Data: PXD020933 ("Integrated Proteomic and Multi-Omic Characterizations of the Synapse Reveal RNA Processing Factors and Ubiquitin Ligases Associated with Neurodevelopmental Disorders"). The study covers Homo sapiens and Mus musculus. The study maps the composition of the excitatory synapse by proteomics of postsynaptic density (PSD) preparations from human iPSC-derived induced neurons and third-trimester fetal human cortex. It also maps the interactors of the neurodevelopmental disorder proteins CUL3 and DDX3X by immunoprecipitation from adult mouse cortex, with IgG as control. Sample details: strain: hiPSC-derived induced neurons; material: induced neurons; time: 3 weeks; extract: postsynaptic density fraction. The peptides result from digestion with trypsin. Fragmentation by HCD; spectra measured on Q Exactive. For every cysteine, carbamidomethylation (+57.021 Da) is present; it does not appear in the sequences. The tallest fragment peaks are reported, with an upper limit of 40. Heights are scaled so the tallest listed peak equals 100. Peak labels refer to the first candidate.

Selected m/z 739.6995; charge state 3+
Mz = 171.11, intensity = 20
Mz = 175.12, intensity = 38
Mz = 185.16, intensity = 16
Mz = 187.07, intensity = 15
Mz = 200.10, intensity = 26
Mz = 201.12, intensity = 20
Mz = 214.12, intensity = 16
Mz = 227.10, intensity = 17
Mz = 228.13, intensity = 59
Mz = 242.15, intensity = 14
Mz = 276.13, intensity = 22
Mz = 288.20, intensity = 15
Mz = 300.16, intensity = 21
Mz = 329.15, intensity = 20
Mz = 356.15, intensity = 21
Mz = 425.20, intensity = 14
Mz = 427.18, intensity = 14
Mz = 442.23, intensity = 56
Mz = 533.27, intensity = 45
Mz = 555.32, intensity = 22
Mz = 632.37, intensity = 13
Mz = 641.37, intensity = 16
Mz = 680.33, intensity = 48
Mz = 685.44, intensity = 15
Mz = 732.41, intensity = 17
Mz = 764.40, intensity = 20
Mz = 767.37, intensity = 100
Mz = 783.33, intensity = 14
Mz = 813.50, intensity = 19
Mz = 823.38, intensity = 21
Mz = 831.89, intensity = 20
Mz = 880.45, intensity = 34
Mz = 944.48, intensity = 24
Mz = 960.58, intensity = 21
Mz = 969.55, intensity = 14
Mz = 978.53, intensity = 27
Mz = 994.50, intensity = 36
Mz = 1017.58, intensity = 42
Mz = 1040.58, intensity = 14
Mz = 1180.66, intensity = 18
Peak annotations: y1 (175.12); y5 (533.27); y6 (680.33); y7 (767.37); y8 (880.45); y9 (994.50); y15++ (831.89); b2 (228.13); b4 (442.23); b5 (555.32); y15-NH3++ (823.38); b4-NH3 (425.20); internal-LS (201.12); internal-NV (214.12); internal-PE (227.10); internal-FGA (276.13); internal-NVD (329.15); internal-PEE (356.15); internal-PEEA (427.18)
Leading candidate: INVDIPEEANQNLSFGATER 90%
Modified residues: none
Chemical formula: C94H149N27O35
Precursor mass error: +2.6 ppm
Share of listed intensity explained: 61%
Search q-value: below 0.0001
Precursor neutral mass: 2216.077 Da
Stretches of unproven order: I1-N2, V3-D4, P6-Q11, G16-E19
Probably mixed in: LGEYGFQNAILVR, charge 2, m/z 740.40; its peaks: b2 (171.11); b3 (300.16); y6 (685.44); y7 (813.50); y9 (1017.58)